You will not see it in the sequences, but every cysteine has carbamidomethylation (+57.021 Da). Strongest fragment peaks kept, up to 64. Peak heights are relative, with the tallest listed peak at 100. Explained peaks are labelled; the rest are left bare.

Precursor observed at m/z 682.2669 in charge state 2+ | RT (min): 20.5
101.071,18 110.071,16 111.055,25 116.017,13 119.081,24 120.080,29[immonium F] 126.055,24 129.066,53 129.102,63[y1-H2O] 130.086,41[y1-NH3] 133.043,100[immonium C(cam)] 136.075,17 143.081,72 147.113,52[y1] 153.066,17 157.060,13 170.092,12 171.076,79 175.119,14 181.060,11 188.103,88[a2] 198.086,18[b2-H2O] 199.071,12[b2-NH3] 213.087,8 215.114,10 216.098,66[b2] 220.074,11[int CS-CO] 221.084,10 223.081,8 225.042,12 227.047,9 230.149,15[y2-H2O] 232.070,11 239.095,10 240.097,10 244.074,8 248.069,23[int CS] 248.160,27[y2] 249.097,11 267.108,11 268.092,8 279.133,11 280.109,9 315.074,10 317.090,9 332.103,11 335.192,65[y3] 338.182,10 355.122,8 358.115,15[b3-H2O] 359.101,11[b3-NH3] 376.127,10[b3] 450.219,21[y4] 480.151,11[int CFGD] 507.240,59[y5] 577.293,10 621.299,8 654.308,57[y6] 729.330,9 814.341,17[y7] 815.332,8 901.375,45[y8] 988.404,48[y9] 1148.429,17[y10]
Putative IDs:
1) NTCSSCFGDSTK | very high
Chemical formula: C52H82N16O23S2; Calculated monoisotopic mass: 1362.5180 Da; Mass error: +0.9 ppm; Intensity explained: 59%; Cleavages seen: 10 of 11; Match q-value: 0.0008; Peptide ends: one end was not made by the enzyme

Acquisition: Sample details: genotype: wild type. Proteins were digested with trypsin. The spectra were recorded with HCD fragmentation.